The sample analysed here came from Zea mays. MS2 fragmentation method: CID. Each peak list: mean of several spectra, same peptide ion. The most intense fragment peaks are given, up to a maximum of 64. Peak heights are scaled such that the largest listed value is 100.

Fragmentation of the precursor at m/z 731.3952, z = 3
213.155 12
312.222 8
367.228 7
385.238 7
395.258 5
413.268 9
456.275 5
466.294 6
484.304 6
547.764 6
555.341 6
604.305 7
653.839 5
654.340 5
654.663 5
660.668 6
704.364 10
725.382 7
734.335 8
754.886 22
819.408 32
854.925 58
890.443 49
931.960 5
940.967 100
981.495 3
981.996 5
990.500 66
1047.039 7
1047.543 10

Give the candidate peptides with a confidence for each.
* VLVTAAETTVLGFRPPSYDR | high, 99%

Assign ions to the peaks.
ion	m/z
y17++	940.967
y18++	990.500
y15++	854.925
y7	890.443
y14++	819.408
y13++	754.886
b2	213.155
y12++	704.364
y19++ 13C	1047.543
b4	413.268
y6	734.335
b3	312.222
y19++	1047.039
int. LVTA	385.238
y10++	604.305
parent-H2O+++	725.382
b5	484.304
b5-H2O	466.294
y9++	547.764
y18+++	660.668
b6	555.341
y17-H2O++	931.960
b4-H2O	395.258
y11++ 13C	654.340
y11++	653.839
y18-NH3++	981.996
y18-H2O++	981.495